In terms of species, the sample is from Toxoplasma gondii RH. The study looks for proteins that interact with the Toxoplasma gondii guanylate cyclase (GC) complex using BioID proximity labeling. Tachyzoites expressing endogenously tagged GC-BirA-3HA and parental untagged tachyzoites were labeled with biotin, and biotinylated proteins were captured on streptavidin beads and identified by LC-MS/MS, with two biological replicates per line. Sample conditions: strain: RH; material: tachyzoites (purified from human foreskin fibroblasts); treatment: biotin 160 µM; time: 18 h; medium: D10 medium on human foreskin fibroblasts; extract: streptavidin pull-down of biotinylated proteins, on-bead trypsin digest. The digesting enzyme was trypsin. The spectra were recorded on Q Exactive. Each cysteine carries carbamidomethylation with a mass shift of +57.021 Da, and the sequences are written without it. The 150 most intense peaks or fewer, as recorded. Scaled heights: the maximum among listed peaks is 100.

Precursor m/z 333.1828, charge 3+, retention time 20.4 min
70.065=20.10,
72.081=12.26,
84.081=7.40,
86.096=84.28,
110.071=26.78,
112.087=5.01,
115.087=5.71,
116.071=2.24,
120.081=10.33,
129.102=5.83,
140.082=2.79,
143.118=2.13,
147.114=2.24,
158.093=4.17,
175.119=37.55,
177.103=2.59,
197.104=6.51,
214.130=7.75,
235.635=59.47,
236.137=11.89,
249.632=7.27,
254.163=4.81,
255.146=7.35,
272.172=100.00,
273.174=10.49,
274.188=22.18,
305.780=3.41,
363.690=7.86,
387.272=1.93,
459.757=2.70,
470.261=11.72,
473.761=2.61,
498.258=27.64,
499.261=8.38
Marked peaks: 272.172 y2, 86.096 immonium L/I, 175.119 y1, 498.258 b4, 110.071 immonium H, 70.065 immonium P, 470.261 a4, 273.174 y2 13C, 120.081 immonium F, 499.261 b4 13C, 363.690 b6^2+, 214.130 b2, 255.146 y2-NH3, 249.632 b4^2+, 197.104 b2-NH3, 112.087 immonium R-NH3, 254.163 y2-H2O, 158.093 y1-NH3
Sequence: GRFHLDPR
ID confidence: firm
Alternatives: none
PTMs: none
Formula: C44H68N16O11
Calculated monoisotopic mass: 996.5253 Da
Error: +1.2 ppm
Share of listed intensity explained: 72%
Bond coverage: 4 of 7
Order taken from the database: G1-R2, F3-H4, L5-D6